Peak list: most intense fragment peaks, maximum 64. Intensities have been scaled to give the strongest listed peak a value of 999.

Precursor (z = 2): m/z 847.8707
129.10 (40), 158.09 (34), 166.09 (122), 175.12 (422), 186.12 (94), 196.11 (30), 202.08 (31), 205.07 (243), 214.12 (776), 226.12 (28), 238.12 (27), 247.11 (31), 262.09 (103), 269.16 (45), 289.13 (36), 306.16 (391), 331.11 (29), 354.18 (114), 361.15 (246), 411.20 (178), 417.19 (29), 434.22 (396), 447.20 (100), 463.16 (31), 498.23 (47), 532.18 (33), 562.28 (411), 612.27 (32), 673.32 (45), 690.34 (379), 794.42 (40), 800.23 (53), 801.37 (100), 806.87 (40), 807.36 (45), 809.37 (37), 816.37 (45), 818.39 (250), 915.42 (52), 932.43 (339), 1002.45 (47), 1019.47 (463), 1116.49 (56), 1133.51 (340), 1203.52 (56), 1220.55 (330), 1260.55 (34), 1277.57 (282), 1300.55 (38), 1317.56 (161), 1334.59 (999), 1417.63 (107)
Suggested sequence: GGVM(ox)GGSNSNQQQQMR
How sure: confident, 99%
Competing matches: nothing close
Elemental formula: C63H107N25O26S2 | Monoisotopic mass: 1693.7261 Da | Precursor error: +0.5 ppm | Backbone bonds with an ion: 13 of 15 | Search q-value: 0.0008 | Species: Homo sapiens | Precursor neutral mass: 1693.727 Da | Order not shown by the fragments: G1-V3
Peaks accounted for: 175.12: y1; 306.16: y2; 434.22: y3; 562.28: y4; 690.34: y5; 818.39: y6; 932.43: y7; 1019.47: y8; 1133.51: y9; 1220.55: y10; 1277.57: y11; 1334.59: y12; 214.12: b3; 361.15: b4; 158.09: y1-NH3; 289.13: y2-NH3; 417.19: y3-NH3; 673.32: y5-NH3; 801.37: y6-NH3; 1002.45: y8-NH3; 1116.49: y9-NH3; 1203.52: y10-NH3; 1260.55: y11-NH3; 1317.56: y12-NH3; 1417.63: y13-CH4SO; 196.11: b3-H2O; 354.18: b5-CH4SO; 411.20: b6-CH4SO; 498.23: b7-CH4SO; 186.12: a3; 202.08: int(SN); 205.07: int(M(ox)G); 247.11: int(VM(ox)); 262.09: int(M(ox)GG)

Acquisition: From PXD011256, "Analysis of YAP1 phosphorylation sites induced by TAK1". Organism: Homo sapiens. Sample details: strain: HEK293T; material: cells; genotype: Flag-YAP with HA-TAK1 kinase-dead overexpression; extract: anti-Flag immunoprecipitate (YAP). Proteolysis was carried out with trypsin. Run on LTQ Orbitrap Elite, fragmented with HCD.